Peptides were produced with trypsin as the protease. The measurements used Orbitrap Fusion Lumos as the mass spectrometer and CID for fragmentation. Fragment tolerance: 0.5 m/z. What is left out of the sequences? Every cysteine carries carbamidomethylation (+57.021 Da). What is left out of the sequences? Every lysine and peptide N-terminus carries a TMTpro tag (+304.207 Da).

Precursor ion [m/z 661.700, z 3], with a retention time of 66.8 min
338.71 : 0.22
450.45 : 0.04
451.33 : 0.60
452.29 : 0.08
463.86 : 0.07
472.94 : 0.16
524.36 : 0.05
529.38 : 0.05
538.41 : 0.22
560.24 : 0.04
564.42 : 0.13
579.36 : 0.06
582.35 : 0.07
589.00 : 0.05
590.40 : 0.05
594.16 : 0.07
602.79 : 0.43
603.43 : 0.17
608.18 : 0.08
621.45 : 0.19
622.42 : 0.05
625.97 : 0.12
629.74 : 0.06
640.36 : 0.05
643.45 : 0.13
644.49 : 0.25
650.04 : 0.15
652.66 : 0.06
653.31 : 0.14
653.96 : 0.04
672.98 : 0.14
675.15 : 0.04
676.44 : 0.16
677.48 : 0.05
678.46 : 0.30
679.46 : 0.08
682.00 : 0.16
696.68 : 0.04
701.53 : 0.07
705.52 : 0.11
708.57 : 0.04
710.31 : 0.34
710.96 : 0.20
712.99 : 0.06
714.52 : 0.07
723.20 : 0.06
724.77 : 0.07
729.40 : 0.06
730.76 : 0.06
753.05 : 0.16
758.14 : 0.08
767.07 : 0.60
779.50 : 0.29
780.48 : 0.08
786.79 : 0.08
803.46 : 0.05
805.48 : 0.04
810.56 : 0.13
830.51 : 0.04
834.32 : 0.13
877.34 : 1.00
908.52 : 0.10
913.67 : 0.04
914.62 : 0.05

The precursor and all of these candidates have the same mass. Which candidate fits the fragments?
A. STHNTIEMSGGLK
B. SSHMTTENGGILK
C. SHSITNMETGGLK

C
Matching the b and y ions to the spectrum gives 9 for A, 7 for B and 16 for C.

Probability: 0.99
Fragment annotation:
451.33	y(1)
452.29	y(1) 13C
472.94	b(6)²⁺
538.41	b(7)²⁺
564.42	y(2)
602.79	b(8)²⁺
621.45	y(3)
622.42	y(3) 13C
644.49	b(9)-H2O²⁺
653.31	b(9)²⁺
672.98	b(10)-H2O²⁺
678.46	y(4)
679.46	y(4) 13C
682.00	b(10)²⁺
710.31	b(11)²⁺
729.40	b(4)
767.07	b(12)²⁺
779.50	y(5)
780.48	y(5) 13C
830.51	b(5)
908.52	y(6)